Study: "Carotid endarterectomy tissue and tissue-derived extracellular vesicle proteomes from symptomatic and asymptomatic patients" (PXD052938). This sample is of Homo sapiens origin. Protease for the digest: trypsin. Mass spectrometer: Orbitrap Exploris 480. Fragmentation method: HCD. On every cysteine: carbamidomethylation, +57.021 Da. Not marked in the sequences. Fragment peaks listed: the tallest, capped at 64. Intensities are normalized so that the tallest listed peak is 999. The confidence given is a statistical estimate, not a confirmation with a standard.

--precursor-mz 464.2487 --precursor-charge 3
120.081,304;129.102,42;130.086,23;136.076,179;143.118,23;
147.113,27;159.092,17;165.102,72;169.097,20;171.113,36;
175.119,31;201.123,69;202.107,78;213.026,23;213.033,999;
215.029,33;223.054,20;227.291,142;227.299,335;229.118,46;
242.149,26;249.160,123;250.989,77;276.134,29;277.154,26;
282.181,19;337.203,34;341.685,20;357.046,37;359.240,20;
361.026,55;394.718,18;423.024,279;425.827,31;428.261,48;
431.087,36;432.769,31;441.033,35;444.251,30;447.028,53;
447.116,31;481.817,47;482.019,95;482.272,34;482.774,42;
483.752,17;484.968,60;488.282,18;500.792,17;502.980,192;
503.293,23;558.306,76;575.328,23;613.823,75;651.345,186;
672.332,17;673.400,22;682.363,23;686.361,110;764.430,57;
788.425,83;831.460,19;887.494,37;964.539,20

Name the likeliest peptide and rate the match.
FQDLVDAVRAEK
Posterior probability: 99%

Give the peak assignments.
| m/z | ion |
|---|---|
| 147.113 | y1 |
| 503.293 | y4 |
| 673.400 | y6 |
| 337.203 | y6++ |
| 788.425 | y7 |
| 394.718 | y7++ |
| 887.494 | y8 |
| 444.251 | y8++ |
| 500.792 | y9++ |
| 276.134 | b2 |
| 129.102 | y1-H2O |
| 130.086 | y1-NH3 |
| 120.081 | imm(F) |

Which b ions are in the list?
b2.

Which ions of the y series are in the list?
y1, y4, y6, y7, y8 and y9.